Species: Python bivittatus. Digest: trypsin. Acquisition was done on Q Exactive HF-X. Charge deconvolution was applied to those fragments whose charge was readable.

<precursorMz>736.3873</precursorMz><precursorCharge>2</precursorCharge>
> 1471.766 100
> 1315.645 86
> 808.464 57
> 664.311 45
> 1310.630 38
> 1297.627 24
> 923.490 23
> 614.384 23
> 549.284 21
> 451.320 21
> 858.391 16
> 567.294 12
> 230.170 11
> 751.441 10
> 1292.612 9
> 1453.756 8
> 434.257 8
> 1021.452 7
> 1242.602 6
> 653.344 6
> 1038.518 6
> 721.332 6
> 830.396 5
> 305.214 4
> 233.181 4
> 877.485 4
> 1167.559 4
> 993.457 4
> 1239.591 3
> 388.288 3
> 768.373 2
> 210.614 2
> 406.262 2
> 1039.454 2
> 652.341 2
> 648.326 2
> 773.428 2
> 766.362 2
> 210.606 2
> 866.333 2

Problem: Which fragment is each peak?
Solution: 451.320 = y1 | 614.384 = y2 | 751.441 = y3 | 808.464 = y4 | 923.490 = y5 | 1038.518 = y6 | 434.257 = b1 | 549.284 = b2 | 664.311 = b3 | 721.332 = b4 | 858.391 = b5 | 1021.452 = b6 | 406.262 = a1 | 830.396 = a5 | 993.457 = a6 | 1471.766 = prec | 305.214 = cleaved tag

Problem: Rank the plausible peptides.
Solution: [TMTpro]-EDN[Deamidated]GHYK[TMTpro] - firm, 99%